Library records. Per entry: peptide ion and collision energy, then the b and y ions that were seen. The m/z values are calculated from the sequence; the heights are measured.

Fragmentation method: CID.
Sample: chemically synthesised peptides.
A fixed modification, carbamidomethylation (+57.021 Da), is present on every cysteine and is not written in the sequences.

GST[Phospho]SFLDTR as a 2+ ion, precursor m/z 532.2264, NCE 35
  175.119   8 = y1
  276.167   99 = y2
  326.075   17 = b3
  369.693   1 = y6++
  391.194   60 = y3
  413.107   9 = b4
  460.200   5 = y7++
  503.716   9 = y8++
  504.278   100 = y4
  560.175   12 = b5
  651.346   59 = y5
  673.259   16 = b6
  738.378   36 = y6
  788.286   33 = b7
  889.334   4 = b8
  919.392   6 = y7

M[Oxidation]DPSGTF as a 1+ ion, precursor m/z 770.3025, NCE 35
  263.070   1 = b2
  360.122   2 = b3
  447.154   5 = b4
  504.176   10 = b5
  508.240   100 = y5
  605.224   87 = b6
  623.267   3 = y6

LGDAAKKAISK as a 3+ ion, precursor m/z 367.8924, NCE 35
  171.113   5 = b2
  234.145   2 = y2
  273.684   2 = y5++
  286.140   3 = b3
  342.706   2 = b7++
  347.229   2 = y3
  408.769   10 = y8++
  418.266   4 = y4
  428.214   1 = b5
  466.282   24 = y9++
  478.282   2 = b10++
  494.793   100 = y10++
  546.361   2 = y5

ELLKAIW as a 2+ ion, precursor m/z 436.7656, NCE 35
  205.097   100 = y1
  243.134   3 = b2
  315.702   3 = y5++
  318.181   5 = y2
  389.218   32 = y3
  517.313   22 = y4
  630.397   8 = y5
  668.434   10 = b6

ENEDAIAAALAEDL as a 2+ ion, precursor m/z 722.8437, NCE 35
  247.129   7 = y2
  376.171   7 = y3
  447.209   26 = y4
  488.162   2 = b4
  559.199   11 = b5
  560.293   57 = y5
  631.330   60 = y6
  672.284   68 = b6
  702.367   27 = y7
  743.321   12 = b7
  773.404   100 = y8
  814.358   51 = b8
  885.395   66 = b9
  886.488   42 = y9
  957.525   3 = y10
  998.479   44 = b10
  1069.516   11 = b11
  1072.552   1 = y11
  1198.559   10 = b12
  1201.595   2 = y12
  1313.586   5 = b13

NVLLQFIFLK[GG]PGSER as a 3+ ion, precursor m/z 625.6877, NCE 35
  214.119   4 = b2
  327.203   4 = b3
  394.206   4 = y6++
  440.287   1 = b4
  450.749   2 = y7++
  524.283   7 = y8++
  545.268   17 = y5
  580.825   1 = y9++
  654.359   3 = y10++
  665.898   2 = b10++
  718.388   8 = y11++
  774.930   25 = y12++
  787.406   2 = y6
  828.498   2 = b7
  831.472   100 = y13++
  1047.558   1 = y8